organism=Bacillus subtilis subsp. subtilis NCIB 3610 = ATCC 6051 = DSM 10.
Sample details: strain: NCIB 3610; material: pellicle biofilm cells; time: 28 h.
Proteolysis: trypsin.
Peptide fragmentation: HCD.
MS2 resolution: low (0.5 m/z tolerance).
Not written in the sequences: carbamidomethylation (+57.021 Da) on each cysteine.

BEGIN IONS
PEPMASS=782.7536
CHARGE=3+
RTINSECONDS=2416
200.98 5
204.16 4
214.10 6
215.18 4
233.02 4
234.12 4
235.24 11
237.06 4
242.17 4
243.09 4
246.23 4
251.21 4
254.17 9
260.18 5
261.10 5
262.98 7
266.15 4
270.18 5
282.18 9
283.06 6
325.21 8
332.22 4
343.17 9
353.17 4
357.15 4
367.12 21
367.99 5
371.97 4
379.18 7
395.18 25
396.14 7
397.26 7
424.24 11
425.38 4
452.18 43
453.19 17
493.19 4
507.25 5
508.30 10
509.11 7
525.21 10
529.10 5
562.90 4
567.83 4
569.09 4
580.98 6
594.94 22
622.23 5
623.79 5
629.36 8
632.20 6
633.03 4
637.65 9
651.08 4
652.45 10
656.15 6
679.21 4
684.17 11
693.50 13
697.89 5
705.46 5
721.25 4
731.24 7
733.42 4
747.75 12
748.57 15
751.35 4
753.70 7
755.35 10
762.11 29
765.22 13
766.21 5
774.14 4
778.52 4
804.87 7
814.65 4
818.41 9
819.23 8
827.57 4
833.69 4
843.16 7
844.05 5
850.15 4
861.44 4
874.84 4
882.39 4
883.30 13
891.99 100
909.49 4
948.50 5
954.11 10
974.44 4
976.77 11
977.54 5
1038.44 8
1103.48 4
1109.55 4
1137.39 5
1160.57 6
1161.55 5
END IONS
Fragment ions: 260.18 [y2 +IK]; 525.21 [y4 +QH]; 1160.57 [y10]; 637.65 [y11^2 +L]; 594.94 [y16^3]; 976.77 [y18^2 +GL]; 282.18 [b3 +(-17.03)-QAV]; 395.18 [b4 +I]; 452.18 [b5 +G]; 508.30 [y4-17]; 254.17 [a3]; 367.12 [a4]; 424.24 [a5]; 396.14 [b4 M+1]; 453.19 [b5 M+1]; 1161.55 [y10 M+1]
Rank 1: (-17.03)-QAVIGLPGGCHLGPRPIDQHIK (very strong)
Calculated mass: 2345.2427 Da | Intensity explained: 27% | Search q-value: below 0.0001 | Organism: Bacillus subtilis | Neutral mass: 2345.239 Da